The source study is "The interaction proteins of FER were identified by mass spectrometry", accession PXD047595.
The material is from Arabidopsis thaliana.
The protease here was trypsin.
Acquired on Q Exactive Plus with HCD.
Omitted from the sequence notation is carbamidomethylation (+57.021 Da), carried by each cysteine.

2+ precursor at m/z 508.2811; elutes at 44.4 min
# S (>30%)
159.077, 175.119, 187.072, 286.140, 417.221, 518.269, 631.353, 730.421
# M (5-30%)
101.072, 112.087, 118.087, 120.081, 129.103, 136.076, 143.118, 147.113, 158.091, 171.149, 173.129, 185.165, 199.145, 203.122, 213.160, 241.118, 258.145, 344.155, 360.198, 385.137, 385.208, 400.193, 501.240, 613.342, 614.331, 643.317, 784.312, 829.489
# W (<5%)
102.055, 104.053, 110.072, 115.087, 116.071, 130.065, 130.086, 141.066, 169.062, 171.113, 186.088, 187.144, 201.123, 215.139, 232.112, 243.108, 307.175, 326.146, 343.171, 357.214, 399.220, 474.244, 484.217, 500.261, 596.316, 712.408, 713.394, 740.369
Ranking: {"DAVVLTGGQR": 0.99}
Monoisotopic mass: 1014.5458 Da
Precursor error: +1.8 ppm
Share of listed intensity explained: 83%
Measured neutral mass: 1014.548 Da
Order not shown by the fragments: D1-A2, G8-Q9
Matched peaks: 101.072: immonium Q; 112.087: immonium R-NH3; 143.118: internal AV-CO; 158.091: y1-NH3; 159.077: a2; 169.062: b2-H2O; 171.113: internal AV; 171.149: internal VV-CO; 175.119: y1; 185.165: internal VL-CO; 186.088: internal GQ; 187.072: b2; 187.144: internal LT-CO; 199.145: internal VV; 213.160: internal VL; 215.139: internal LT; 243.108: internal GGQ; 258.145: a3; 286.140: b3; 307.175: y6-H2O++; 343.171: y3-NH3; 344.155: internal TGGQ; 357.214: a4; 360.198: y3; 385.208: b4; 400.193: y4-NH3; 417.221: y4; 500.261: y5-H2O; 501.240: y5-NH3; 518.269: y5; 613.342: y6-H2O; 614.331: y6-NH3; 631.353: y6; 712.408: y7-H2O; 730.421: y7; 829.489: y8